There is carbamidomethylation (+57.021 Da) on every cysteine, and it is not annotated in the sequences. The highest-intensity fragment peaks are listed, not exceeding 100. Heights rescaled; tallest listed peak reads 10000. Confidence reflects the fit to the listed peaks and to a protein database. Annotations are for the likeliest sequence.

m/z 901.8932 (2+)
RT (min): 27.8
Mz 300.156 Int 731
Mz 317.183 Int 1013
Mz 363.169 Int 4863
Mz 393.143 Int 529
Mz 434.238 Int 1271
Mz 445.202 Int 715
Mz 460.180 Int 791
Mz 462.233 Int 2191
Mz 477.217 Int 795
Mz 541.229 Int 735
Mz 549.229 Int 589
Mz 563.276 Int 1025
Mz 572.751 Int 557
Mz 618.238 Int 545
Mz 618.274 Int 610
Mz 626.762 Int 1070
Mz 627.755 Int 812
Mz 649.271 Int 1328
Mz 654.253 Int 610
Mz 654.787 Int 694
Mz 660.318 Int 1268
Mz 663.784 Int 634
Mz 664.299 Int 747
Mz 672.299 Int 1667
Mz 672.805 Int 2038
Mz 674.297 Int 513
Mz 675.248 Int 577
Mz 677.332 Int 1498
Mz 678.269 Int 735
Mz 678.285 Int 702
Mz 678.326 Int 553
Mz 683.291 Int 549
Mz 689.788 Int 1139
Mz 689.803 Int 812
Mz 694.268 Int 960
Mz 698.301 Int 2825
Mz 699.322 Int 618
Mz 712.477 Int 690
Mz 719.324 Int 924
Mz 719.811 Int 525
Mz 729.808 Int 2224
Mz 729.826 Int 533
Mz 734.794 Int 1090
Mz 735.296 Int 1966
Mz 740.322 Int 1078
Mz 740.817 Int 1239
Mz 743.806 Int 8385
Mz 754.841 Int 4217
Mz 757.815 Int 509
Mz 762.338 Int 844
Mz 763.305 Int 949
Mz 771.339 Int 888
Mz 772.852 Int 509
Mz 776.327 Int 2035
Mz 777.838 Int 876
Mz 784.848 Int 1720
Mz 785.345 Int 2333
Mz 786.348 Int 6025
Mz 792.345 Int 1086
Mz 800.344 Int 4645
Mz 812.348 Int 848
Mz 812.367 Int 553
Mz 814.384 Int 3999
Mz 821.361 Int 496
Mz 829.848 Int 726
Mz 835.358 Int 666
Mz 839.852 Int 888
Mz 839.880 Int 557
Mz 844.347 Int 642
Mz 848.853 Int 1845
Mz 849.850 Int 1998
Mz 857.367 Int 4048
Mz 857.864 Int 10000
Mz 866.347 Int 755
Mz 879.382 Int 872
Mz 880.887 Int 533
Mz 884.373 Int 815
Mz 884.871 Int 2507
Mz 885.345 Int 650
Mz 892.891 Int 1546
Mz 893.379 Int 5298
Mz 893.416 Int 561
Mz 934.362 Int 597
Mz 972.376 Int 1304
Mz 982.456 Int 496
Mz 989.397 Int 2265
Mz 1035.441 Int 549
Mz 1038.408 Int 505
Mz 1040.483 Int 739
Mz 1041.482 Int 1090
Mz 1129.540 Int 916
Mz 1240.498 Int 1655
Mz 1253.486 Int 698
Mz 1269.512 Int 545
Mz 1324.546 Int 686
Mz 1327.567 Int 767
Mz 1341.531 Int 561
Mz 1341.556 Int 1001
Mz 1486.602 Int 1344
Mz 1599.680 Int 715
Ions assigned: 317.183 y3+; 477.217 y4+; 649.271 y6+; 763.305 y7+; 989.397 y9+; 1240.498 y11+; 1341.556 y12+; 784.848 y14++; 363.169 b3+; 462.233 b4+; 563.276 b5+; 677.332 b6+; 814.384 b7+; 1040.483 b9+; 663.784 b12++; 1486.602 b13+; 743.806 b13++; 1599.680 b14+; 800.344 b14++; 857.367 b15++; 300.156 y3-NH3+; 460.180 y4-NH3+; 972.376 y9-NH3+; 1324.546 y12-NH3+; 776.327 y14-NH3++; 445.202 b4-NH3+; 893.416 b8-H2O+; 626.762 b11-NH3++; 654.787 b12-H2O++; 734.794 b13-H2O++; 735.296 b13-NH3++; 848.853 b15-NH3++; 434.238 a4+; 892.891 prec-H2O++; 893.379 prec-NH3++; 785.345 y14++ isotope
Peptide: YAQVTNHPENDGCINA 99%
Monoisotopic mass: 1801.7690 Da
Matched intensity: 48%
Cleavages seen: 12 of 15
Order not fixed by the main ion series: Y1-A2, P8-E9, D11-G12

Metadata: The sample was prepared from Adineta vaga. Bdelloid rotifer Adineta vaga was exposed to X-ray radiation and its soluble proteome was compared with non-irradiated animals at several times after irradiation. The aim was to find proteins induced by ionizing radiation, such as a horizontally acquired DNA ligase. Sample conditions: material: whole animal soluble protein extract. For digestion, trypsin was used. The spectra were recorded on timsTOF Pro.